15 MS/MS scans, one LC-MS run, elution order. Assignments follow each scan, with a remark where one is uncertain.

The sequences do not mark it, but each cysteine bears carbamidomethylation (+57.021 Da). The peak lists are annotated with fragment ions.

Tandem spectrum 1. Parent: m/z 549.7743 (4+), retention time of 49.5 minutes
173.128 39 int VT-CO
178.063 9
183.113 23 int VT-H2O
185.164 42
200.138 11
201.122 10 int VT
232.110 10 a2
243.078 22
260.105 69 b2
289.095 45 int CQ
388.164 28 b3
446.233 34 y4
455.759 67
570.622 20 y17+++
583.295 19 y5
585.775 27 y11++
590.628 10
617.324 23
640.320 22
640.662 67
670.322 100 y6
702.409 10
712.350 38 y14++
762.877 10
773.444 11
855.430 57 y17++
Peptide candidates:
1) VCQVTGKGPVTGN[Deamidated]NISHANNK - 45%
2) VCQVTGKGPVTGNN[Deamidated]ISHANNK - 40%
3) none of these - 15%
Same sequence; the site is what is uncertain.
Neutral mass: 2195.068 Da

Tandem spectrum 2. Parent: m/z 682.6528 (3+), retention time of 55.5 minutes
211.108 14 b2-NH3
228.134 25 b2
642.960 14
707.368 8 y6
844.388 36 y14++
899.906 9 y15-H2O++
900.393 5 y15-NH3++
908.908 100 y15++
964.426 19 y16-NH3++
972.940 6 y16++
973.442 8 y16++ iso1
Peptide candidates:
1) VQEGMQERDTYTTTQTR selected as M+2 - 90%
Formula: C82H134N26O33S
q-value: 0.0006
Neutral mass: 2044.937 Da (M+2 peak)

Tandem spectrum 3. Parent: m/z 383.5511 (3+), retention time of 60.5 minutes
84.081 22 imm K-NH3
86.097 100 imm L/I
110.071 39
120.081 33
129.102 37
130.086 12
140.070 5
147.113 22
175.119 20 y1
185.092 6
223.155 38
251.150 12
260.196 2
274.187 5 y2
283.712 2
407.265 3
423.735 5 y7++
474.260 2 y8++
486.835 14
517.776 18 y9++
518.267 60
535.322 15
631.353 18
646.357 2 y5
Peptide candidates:
1) LSTSLDKEVR selected as M+1 - 90%
Formula: C48H86N14O18
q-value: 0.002
Neutral mass: 1147.631 Da (M+1 peak)

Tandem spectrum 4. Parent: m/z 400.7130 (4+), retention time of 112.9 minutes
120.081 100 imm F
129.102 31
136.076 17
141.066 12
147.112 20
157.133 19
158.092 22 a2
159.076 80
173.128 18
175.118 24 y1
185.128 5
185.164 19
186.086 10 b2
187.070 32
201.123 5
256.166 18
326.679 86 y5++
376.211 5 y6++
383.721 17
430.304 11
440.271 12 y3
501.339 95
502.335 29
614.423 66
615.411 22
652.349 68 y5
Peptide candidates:
1) ANSLDSFIVPDKHR selected as M+1 - 90%
Formula: C70H111N21O22
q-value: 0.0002
Neutral mass: 1598.823 Da (M+1 peak)

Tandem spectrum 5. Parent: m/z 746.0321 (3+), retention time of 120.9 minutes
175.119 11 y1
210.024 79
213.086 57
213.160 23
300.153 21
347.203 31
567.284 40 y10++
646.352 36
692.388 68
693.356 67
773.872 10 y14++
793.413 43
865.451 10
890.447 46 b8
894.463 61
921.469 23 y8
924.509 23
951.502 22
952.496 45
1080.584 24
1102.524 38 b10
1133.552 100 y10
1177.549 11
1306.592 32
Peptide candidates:
1) LYRQAGSNPDPDSGVEQVFR selected as M+1 - 90%
Formula: C96H147N29O33
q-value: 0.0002
Neutral mass: 2235.074 Da (M+1 peak)

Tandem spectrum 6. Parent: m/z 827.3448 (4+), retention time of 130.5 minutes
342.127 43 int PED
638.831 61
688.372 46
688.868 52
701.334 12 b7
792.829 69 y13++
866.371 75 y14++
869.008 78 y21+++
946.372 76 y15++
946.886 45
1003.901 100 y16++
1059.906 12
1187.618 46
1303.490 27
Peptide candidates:
1) VSLEANSPEDEQDCFSDNTHYSHFYDAK selected as M+1 - 55%
2) none of these - 45%
Neutral mass: 3305.350 Da (M+1 peak)

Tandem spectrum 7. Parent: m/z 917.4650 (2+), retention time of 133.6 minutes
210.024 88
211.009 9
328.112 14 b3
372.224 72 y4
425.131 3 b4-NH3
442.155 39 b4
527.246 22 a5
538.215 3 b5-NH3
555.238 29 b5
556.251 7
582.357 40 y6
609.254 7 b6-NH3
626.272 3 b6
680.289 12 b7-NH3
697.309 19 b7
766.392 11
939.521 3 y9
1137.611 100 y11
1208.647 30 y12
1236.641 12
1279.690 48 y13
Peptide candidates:
1) PDDNIAAPTEEVPIPGAK - 90%
Formula: C80H128N20O29
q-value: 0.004
Neutral mass: 1832.915 Da
Specificity: one end was not made by the enzyme

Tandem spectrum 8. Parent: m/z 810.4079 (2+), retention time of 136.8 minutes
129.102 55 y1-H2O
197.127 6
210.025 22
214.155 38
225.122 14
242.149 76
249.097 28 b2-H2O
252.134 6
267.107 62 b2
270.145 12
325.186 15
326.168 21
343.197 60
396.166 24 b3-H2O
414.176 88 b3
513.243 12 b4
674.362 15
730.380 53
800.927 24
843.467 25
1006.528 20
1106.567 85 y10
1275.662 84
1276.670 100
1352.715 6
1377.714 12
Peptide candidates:
1) EHFVPAEIAVSYEK selected as M+1 - 60%
2) none of these - 40%
Neutral mass: 1618.801 Da (M+1 peak)

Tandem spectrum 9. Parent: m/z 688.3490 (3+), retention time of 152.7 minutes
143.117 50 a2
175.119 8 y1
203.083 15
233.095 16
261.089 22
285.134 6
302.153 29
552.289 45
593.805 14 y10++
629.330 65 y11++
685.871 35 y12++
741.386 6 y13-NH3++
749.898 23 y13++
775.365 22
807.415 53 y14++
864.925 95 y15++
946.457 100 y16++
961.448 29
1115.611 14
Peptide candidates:
1) GLYDDQLAAEEQLEGVRR selected as M+1 - 90%
Formula: C87H140N26O32
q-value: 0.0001
Neutral mass: 2062.025 Da (M+1 peak)

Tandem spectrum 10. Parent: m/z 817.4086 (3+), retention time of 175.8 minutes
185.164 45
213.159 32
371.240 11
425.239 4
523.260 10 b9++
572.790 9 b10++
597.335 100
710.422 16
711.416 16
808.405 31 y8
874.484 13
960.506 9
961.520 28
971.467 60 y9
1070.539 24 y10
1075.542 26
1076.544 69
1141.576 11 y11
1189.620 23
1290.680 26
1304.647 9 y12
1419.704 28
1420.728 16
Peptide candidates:
1) AVVKHYTDMVYAVYSDSLSTAK selected as M+2 - 80%
2) AVVKHYAEM[Oxidation]VYAVYSDSLSTAK selected as M+2 - 10%
The evidence is split between these peptides.
Neutral mass: 2449.204 Da (M+2 peak)

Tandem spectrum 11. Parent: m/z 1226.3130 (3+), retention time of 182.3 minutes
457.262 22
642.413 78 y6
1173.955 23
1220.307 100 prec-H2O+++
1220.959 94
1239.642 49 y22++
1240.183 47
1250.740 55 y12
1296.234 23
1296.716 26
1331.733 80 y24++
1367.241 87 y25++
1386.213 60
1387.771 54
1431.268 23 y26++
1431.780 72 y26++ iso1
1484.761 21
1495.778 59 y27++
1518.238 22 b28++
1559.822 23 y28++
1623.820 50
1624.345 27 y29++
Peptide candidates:
1) SAGTLEQQ[Deamidated]QAAIEAWVKQHPDHPAAQQLPLALTK - 60%
2) SAGTLEQQQ[Deamidated]AAIEAWVKQHPDHPAAQQLPLALTK - 15%
3) SAGTLEQ[Deamidated]QQAAIEAWVKQHPDHPAAQQLPLALTK - 10%
4) none of these - 15%
Neutral mass: 3675.917 Da

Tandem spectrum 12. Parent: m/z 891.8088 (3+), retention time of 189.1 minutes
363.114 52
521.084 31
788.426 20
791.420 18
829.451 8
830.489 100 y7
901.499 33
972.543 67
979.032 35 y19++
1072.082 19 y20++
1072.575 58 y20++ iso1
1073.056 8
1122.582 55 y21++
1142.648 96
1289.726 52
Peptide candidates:
1) ADIKTWGDVGVTGDLANKPIQLFGR selected as M+2 - 60%
2) none of these - 40%
Neutral mass: 2672.405 Da (M+2 peak)

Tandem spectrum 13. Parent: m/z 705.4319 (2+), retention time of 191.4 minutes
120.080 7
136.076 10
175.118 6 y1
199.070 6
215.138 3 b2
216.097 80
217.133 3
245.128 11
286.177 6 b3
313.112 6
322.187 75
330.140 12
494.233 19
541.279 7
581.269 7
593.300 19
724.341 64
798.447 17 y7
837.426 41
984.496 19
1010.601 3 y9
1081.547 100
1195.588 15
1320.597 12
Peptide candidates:
1) TLAIVLPANLEVR selected as M+1 - 70%
2) none of these - 30%
Neutral mass: 1408.849 Da (M+1 peak)

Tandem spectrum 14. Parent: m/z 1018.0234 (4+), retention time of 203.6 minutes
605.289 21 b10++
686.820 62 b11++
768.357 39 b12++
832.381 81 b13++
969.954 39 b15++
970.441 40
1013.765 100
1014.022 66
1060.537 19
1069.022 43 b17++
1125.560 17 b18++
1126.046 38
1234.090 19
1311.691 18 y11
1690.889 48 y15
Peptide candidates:
1) YGENPNRLQHYYQFQVVLKPNPANFQELYLGSLK selected as M+1 - 90%
Formula: C189H279N49O52
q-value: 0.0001
Neutral mass: 4068.064 Da (M+1 peak)

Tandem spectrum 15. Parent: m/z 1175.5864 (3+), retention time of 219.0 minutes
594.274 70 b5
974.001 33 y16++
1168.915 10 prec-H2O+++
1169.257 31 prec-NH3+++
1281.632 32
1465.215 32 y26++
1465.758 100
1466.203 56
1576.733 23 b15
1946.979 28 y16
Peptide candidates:
1) VPMEHPLGTPESVMAPVEQNFEQIRPFLSDK selected as M+2 - 60%
2) none of these - 40%
Neutral mass: 3523.737 Da (M+2 peak)

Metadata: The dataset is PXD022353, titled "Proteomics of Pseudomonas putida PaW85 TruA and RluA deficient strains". The sample originates from Pseudomonas putida KT2440. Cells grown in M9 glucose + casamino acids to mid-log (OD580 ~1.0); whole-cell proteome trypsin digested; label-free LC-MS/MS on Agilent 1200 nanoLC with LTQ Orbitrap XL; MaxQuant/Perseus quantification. Peptides were generated by digestion with trypsin. Which instrument? LTQ Orbitrap XL.